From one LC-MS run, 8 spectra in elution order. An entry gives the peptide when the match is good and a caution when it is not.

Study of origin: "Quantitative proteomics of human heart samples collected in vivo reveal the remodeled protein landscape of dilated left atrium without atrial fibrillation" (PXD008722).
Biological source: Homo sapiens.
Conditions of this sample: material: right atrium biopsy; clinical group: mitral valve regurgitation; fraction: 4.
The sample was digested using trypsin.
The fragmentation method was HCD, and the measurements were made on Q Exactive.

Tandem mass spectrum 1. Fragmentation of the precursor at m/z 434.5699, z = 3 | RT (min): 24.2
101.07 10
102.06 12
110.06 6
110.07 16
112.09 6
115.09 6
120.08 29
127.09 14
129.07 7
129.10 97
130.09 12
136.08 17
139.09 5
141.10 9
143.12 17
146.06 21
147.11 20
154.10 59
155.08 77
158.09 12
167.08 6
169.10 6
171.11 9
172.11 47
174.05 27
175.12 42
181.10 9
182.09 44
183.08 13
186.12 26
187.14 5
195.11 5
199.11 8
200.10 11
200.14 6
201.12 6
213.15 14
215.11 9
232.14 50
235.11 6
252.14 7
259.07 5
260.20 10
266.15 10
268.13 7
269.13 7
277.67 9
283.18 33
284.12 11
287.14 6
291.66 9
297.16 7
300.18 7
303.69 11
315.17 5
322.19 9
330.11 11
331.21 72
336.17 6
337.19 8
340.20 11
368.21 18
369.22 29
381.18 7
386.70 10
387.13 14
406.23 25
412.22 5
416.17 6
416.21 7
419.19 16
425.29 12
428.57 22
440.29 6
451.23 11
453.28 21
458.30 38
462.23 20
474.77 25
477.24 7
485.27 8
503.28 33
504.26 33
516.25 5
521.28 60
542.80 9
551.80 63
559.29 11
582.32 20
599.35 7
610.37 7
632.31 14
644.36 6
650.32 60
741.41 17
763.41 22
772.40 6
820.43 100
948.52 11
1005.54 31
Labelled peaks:
* 101.07 = a1
* 102.06 = Imm-E
* 112.09 = Imm-R-NH3
* 127.09 = PG-CO internal
* 141.10 = AP-CO internal
* 143.12 = GL-CO internal
* 155.08 = PG internal
* 158.09 = y1-NH3
* 169.10 = AP internal
* 171.11 = GL internal
* 172.11 = a2
* 175.12 = y1
* 182.09 = b2-H2O
* 183.08 = b2-NH3
* 186.12 = GK internal
* 200.10 = b2
* 215.11 = y2-NH3
* 232.14 = y2
* 283.18 = PGK internal
* 297.16 = b3
* 331.21 = y3
* 336.17 = b4-H2O
* 340.20 = PGKG internal
* 368.21 = y10^3+
* 419.19 = EW(kyn)V internal
* 428.57 = precursor-H2O^3+
* 453.28 = PGKGL internal
* 474.77 = y8^2+
* 477.24 = b9-H2O^2+
* 503.28 = y9^2+
* 504.26 = y4-NH3
* 521.28 = y4
* 542.80 = y10-H2O^2+
* 551.80 = y10^2+
* 582.32 = PGKGLE internal
* 632.31 = y5-H2O
* 650.32 = y5
* 763.41 = y6
* 820.43 = y7
* 948.52 = y8
* 1005.54 = y9
Sequence: QAPGKGLEW(kyn)VGR (90%)

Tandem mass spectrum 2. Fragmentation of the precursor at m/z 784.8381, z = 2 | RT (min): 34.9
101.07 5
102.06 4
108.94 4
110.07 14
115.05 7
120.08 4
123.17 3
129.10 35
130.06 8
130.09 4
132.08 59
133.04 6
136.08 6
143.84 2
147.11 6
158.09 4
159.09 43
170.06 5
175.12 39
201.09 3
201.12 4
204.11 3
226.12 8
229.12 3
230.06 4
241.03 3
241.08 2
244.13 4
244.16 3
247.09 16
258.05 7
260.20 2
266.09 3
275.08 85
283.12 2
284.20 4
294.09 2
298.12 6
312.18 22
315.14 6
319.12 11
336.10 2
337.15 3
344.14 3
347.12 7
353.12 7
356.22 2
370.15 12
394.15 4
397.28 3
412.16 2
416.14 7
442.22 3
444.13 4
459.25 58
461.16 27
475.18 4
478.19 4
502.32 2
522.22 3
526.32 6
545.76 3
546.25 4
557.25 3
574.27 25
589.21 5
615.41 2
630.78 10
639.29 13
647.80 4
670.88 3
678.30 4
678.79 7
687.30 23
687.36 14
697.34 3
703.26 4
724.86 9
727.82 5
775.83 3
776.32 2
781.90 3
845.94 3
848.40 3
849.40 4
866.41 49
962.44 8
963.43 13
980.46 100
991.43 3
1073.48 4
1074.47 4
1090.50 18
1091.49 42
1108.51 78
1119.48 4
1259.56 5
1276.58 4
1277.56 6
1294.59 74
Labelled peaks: none
Sequence: no reliable match

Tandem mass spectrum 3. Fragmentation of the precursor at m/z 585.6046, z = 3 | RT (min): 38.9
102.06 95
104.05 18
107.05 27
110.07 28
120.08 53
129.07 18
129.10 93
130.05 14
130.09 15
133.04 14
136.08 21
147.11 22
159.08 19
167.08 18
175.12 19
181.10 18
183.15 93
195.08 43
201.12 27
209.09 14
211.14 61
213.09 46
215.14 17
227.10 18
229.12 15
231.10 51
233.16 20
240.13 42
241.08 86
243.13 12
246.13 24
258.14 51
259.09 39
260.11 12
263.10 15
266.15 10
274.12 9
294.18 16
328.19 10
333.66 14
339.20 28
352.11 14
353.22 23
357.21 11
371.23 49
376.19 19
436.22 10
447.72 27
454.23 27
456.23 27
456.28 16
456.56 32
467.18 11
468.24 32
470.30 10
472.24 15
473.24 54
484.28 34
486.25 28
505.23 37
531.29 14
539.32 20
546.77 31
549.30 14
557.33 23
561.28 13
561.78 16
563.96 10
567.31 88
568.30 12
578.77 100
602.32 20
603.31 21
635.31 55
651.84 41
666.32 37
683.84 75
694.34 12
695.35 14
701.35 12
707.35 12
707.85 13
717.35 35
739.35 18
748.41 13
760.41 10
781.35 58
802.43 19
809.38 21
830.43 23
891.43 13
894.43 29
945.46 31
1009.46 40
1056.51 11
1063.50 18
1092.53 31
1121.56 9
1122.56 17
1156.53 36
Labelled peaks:
* 102.06 = a1
* 104.05 = Imm-M
* 120.08 = Imm-F
* 129.10 = y1-H2O
* 130.09 = y1-NH3
* 147.11 = y1
* 231.10 = a2
* 241.08 = b2-H2O
* 259.09 = b2
* 333.66 = y5^2+
* 376.19 = LFD internal
* 447.72 = y7^2+
* 456.23 = y11^3+
* 456.56 = y11^3+ iso1
* 467.18 = b4-H2O
* 473.24 = y8-CH4SO^2+
* 505.23 = y8^2+
* 546.77 = y9-CH4SO^2+
* 561.28 = y4-H2O
* 578.77 = y9^2+
* 602.32 = y5-CH4SO
* 603.31 = y10-CH4SO^2+
* 635.31 = y10^2+
* 651.84 = y11-CH4SO^2+
* 666.32 = y5
* 683.84 = y11^2+
* 701.35 = PLFDID internal
* 717.35 = y6-CH4SO
* 739.35 = y12-H2O^2+
* 781.35 = y6
* 830.43 = y7-CH4SO
* 894.43 = y7
* 945.46 = y8-CH4SO
* 1009.46 = y8
* 1092.53 = y9-CH4SO
* 1156.53 = y9
Sequence: EEEPLFDIDSEM(ox)RK via the M+1 peak (99%)

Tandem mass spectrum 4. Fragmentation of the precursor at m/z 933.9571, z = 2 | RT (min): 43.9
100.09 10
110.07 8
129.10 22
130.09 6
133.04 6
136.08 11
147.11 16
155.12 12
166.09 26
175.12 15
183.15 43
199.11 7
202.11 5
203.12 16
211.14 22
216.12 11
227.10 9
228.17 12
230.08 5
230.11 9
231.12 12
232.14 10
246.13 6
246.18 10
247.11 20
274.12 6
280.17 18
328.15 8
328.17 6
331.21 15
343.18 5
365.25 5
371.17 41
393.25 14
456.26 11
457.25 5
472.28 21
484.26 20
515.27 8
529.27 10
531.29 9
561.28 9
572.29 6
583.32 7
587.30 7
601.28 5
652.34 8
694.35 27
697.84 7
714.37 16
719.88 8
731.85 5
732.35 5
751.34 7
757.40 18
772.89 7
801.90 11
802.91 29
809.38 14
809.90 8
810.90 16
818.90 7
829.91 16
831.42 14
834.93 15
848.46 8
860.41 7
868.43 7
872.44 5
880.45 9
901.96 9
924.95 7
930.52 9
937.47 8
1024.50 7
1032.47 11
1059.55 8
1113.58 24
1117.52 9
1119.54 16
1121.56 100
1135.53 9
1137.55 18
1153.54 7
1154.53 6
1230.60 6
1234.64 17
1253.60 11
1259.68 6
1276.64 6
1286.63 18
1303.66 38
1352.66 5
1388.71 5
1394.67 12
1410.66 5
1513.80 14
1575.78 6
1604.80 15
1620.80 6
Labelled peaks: none
Sequence: unassigned

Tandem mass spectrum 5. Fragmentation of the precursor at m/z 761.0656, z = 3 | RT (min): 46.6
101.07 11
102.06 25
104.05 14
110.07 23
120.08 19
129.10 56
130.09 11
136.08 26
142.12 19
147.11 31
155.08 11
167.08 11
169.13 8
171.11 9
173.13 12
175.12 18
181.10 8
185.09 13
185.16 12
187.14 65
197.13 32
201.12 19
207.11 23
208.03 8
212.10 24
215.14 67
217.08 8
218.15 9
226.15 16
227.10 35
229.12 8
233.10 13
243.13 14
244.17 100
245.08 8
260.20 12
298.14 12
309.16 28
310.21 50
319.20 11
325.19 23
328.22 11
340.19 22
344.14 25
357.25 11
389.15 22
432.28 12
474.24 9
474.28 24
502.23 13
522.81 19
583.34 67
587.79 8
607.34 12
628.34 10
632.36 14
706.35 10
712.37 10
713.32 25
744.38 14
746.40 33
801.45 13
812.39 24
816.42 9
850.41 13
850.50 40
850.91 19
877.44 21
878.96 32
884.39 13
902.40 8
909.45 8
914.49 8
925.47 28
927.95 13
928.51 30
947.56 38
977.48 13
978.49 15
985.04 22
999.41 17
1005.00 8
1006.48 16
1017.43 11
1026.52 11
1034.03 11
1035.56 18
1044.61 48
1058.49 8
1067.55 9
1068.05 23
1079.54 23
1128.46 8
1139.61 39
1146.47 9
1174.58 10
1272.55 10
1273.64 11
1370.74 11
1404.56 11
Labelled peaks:
* 101.07 = Imm-Q
* 102.06 = Imm-E
* 129.10 = y1-H2O
* 130.09 = y1-NH3
* 147.11 = y1
* 171.11 = AV internal
* 173.13 = VT-CO internal
* 187.14 = a2
* 197.13 = b2-H2O
* 201.12 = VT internal
* 215.14 = b2
* 226.15 = y2-H2O
* 227.10 = PE internal
* 243.13 = EI internal
* 244.17 = y2
* 310.21 = b3-H2O
* 328.22 = b3
* 340.19 = PEI internal
* 357.25 = y3
* 474.28 = y9^2+
* 522.81 = y10^2+
* 583.34 = y5
* 607.34 = PAVPEI internal
* 850.50 = y8
* 878.96 = y16-H3PO4^2+
* 927.95 = y16^2+
* 928.51 = y17-H3PO4^2+
* 947.56 = y9
* 977.48 = y17^2+
* 985.04 = y18-H3PO4^2+
* 1034.03 = y18^2+
* 1035.56 = y19-H3PO4^2+
* 1044.61 = y10
* 1139.61 = b10-H3PO4
Sequence: ITIVTQREES(ph)PPPAVPEIPK (80%)

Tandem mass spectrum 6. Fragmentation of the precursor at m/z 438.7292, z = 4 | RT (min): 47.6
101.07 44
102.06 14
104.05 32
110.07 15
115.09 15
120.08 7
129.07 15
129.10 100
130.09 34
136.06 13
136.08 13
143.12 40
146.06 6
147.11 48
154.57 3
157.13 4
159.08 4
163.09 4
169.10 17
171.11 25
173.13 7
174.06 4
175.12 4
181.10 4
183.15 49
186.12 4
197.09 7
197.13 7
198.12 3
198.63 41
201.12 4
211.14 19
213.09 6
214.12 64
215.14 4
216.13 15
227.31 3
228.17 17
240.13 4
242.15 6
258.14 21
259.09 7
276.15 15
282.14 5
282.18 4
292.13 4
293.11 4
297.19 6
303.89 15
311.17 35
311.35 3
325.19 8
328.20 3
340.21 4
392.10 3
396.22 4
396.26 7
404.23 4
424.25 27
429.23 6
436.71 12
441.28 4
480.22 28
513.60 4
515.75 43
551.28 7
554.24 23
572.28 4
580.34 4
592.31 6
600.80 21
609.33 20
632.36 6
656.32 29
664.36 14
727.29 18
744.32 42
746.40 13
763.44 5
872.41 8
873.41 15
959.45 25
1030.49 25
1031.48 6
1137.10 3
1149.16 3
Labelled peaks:
* 101.07 = Imm-Q
* 102.06 = Imm-E
* 129.10 = y1-H2O
* 130.09 = y1-NH3
* 136.08 = Imm-Y
* 143.12 = GL-CO internal
* 147.11 = y1
* 159.08 = AS internal
* 171.11 = GL internal
* 183.15 = PI-CO internal
* 186.12 = a2
* 197.09 = b2-NH3
* 198.12 = SK-H2O internal
* 211.14 = PI internal
* 214.12 = b2
* 216.13 = SK internal
* 242.15 = IQ internal
* 258.14 = y2-H2O
* 276.15 = y2
* 293.11 = YE internal
* 311.17 = b3
* 325.19 = NPI internal
* 396.22 = PIQG internal
* 396.26 = a4
* 424.25 = b4
* 436.71 = y6^2+
* 480.22 = y7^2+
* 513.60 = y13^3+
* 515.75 = y8^2+
* 554.24 = y4
* 572.28 = y9^2+
* 592.31 = b6-NH3
* 600.80 = y10^2+
* 609.33 = b6
* 656.32 = y11-NH3^2+
* 727.29 = y5-NH3
* 744.32 = y5
* 872.41 = y6
* 959.45 = y7
* 1030.49 = y8
Sequence: VNPIQGLASKW(kyn)DYEK (90%)

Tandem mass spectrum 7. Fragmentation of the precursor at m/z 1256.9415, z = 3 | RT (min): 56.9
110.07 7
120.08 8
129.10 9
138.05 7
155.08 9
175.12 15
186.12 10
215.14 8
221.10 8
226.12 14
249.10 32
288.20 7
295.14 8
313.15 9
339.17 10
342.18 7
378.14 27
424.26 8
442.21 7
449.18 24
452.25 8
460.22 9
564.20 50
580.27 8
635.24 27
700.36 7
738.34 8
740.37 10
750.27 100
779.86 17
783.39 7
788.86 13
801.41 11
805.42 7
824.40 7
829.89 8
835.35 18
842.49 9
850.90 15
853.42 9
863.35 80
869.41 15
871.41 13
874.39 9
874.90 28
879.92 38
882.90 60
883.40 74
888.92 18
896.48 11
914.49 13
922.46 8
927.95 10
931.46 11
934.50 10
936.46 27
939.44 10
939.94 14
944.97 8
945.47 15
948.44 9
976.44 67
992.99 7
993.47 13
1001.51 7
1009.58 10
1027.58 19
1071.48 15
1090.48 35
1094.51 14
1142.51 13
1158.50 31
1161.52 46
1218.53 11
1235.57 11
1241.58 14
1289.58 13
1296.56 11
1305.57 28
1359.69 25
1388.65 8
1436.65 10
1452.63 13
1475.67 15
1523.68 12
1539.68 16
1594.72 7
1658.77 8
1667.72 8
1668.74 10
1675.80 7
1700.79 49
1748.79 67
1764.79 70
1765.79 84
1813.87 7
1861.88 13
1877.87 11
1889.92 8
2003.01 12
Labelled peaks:
* 110.07 = Imm-H
* 120.08 = Imm-F
* 155.08 = PG internal
* 175.12 = y1
* 186.12 = GK internal
* 215.14 = TI internal
* 226.12 = PGA internal
* 249.10 = b2-NH3
* 288.20 = y2
* 313.15 = PGAS internal
* 378.14 = b3-NH3
* 449.18 = b4-NH3
* 460.22 = PGASF internal
* 564.20 = b5-NH3
* 635.24 = b6-NH3
* 738.34 = b14-NH3^2+
* 750.27 = b7-NH3
* 788.86 = b15-NH3^2+
* 853.42 = y7
* 863.35 = b8-NH3
* 874.90 = y16^2+
* 888.92 = b17-NH3^2+
* 944.97 = b18-H2O^2+
* 945.47 = b18-NH3^2+
* 976.44 = b9-NH3
* 993.47 = b9
* 1001.51 = b19-H2O^2+
* 1090.48 = b10-NH3
* 1142.51 = y10
* 1161.52 = b11-NH3
* 1218.53 = b12-NH3
* 1235.57 = b12
* 1289.58 = y11
* 1436.65 = y12
* 1475.67 = b14-NH3
* 1523.68 = y13
* 1594.72 = y14
* 1675.80 = b16-NH3
* 1748.79 = y16
* 1861.88 = y17
* 1889.92 = b18-NH3
* 2003.01 = b19-NH3
Sequence: QHEADADLINAGKETVTILPGASFFSSDESFAMIR via the M+1 peak (50%); alternatively Q(deam)HEADADLINAGKETVTILPGASFFSSDESFAMIR (25%)

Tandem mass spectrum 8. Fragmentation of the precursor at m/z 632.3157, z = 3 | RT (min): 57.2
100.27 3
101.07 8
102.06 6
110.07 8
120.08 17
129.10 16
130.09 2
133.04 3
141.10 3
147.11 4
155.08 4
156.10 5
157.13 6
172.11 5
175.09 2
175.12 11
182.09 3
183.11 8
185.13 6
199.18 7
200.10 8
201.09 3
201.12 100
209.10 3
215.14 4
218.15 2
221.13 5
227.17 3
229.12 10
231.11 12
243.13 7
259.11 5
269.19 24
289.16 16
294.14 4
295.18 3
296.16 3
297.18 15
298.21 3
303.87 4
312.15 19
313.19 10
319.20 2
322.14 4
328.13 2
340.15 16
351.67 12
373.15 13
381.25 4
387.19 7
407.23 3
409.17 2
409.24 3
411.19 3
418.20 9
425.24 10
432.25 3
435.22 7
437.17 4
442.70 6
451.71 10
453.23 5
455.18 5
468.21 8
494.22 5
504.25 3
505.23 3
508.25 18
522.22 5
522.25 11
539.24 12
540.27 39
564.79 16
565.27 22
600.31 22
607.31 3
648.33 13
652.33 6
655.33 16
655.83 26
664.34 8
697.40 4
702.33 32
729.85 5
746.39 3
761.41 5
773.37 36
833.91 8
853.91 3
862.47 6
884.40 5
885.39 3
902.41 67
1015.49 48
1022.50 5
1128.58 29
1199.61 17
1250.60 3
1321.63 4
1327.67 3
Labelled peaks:
* 101.07 = Imm-Q
* 102.06 = Imm-E
* 110.07 = Imm-H
* 120.08 = Imm-F
* 157.13 = AL-CO internal
* 172.11 = QA-CO internal
* 175.12 = y1
* 185.13 = AL internal
* 199.18 = LI-CO internal
* 200.10 = QA internal
* 201.09 = EA internal
* 201.12 = a2
* 209.10 = AH internal
* 215.14 = EL-CO internal
* 227.17 = LI internal
* 229.12 = b2
* 243.13 = EL internal
* 289.16 = y2
* 298.21 = ALI internal
* 313.19 = LQA internal
* 322.14 = LN(-nh3)E-H2O internal
* 340.15 = LN(-nh3)E internal
* 351.67 = y5^2+
* 387.19 = y6^2+
* 418.20 = y3
* 437.17 = b4-H2O
* 442.70 = y7-H2O^2+
* 451.71 = y7^2+
* 453.23 = LN(-nh3)EL internal
* 455.18 = b4
* 468.21 = N(-nh3)ELQ internal
* 508.25 = y8^2+
* 564.79 = y9^2+
* 565.27 = y4
* 600.31 = y10^2+
* 655.33 = y11-H2O^2+
* 655.83 = y11-NH3^2+
* 664.34 = y11^2+
* 702.33 = y5
* 773.37 = y6
* 833.91 = y14^2+
* 884.40 = y7-H2O
* 885.39 = y7-NH3
* 902.41 = y7
* 1015.49 = y8
* 1128.58 = y9
* 1199.61 = y10
* 1327.67 = y11
Sequence: DLN(-nh3)ELQALIEAHFENR (75%)